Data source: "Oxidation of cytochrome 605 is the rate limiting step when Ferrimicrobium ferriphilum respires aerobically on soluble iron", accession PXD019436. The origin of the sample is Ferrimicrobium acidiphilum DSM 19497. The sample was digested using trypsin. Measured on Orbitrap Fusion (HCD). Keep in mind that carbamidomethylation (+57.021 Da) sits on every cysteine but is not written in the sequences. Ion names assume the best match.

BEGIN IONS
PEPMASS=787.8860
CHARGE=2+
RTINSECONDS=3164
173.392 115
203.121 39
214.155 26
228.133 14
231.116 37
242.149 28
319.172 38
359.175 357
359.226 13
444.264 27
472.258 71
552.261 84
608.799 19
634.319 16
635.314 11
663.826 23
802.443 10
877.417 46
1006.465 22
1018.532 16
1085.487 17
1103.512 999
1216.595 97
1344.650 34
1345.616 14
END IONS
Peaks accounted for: 203.121 a2 | 214.155 internal-QI-CO | 228.133 internal-VQ | 231.116 b2 | 242.149 internal-QI | 319.172 y3 | 359.175 b3 | 444.264 a4 | 472.258 b4 | 552.261 y10^2 | 608.799 y11^2 | 634.319 y6 | 663.826 y12-H2O^2 | 877.417 y8 | 1006.465 y9 | 1103.512 y10 | 1216.595 y11 | 1344.650 y12
Candidate: MVQIPEGWSLDGSR (99%)
PTMs: none
Elemental formula: C68H107N19O22S
Error: +1.0 ppm
Backbone bonds with an ion: 7 of 13
Precursor neutral mass: 1573.757 Da
Residues whose order the peaks leave open: M1-V2, G7-W8, S9-D11, G12-R14